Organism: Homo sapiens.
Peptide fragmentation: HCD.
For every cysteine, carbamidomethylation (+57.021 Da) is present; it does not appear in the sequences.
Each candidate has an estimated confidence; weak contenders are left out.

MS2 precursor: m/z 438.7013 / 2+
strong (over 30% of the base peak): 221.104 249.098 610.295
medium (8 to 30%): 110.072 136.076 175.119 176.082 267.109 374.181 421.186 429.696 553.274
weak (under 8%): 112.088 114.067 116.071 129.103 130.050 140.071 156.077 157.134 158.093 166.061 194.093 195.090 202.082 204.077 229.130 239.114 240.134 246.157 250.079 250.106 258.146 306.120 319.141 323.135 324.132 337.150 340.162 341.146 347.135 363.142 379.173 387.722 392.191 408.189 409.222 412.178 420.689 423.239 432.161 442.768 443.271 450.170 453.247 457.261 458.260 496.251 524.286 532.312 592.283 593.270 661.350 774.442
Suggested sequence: EHGGSYAR, 99%
Modified residues: none; Chemical formula: C36H53N13O13; Mass error: -0.6 ppm; Cleavages seen: 7 of 7; Protein match: Plasmalemma vesicle-associated protein (PLVAP, Q9BX97); Organism: Homo sapiens; Measured neutral mass: 875.388 Da; Order not fixed by the main ion series: none
What each peak is:
* 610.295 = y6
* 249.098 = b2-H2O
* 110.072 = immonium H
* 374.181 = y7^2
* 267.109 = b2
* 175.119 = y1
* 553.274 = y5
* 429.696 = precursor-H2O^2
* 136.076 = immonium Y
* 306.120 = b3-H2O
* 158.093 = y1-NH3
* 593.270 = y6-NH3
* 496.251 = y4
* 239.114 = a2
* 229.130 = y2-NH3
* 409.222 = y3
* 246.157 = y2
* 195.090 = internal HG
* 324.132 = b3
* 592.283 = y6-H2O
* 363.142 = b4-H2O
* 392.191 = y3-NH3
* 112.088 = immonium R-NH3
* 450.170 = b5-H2O
* 202.082 = internal GGS